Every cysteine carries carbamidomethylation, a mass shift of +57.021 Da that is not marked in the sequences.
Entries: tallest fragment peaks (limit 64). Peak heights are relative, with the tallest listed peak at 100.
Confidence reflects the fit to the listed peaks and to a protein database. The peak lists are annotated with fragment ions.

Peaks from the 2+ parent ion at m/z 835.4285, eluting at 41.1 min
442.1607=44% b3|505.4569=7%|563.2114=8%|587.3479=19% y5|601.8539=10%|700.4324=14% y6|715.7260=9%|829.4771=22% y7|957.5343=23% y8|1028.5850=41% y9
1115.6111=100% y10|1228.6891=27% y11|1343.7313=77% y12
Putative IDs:
1. YYDLSAQELGELIR (99%)
Modifications: none
Formula: C75H116N18O25
Theoretical neutral mass: 1668.8359 Da
Precursor mass error: +3.9 ppm
Share of listed intensity explained: 92%
Bond coverage: 8 of 13
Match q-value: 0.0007
Order not fixed by the main ion series: G10-R14

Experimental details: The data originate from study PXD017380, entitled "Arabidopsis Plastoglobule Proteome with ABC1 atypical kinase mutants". The sample material stems from Arabidopsis thaliana. Proteins were cut into peptides with trypsin. Run on Q Exactive.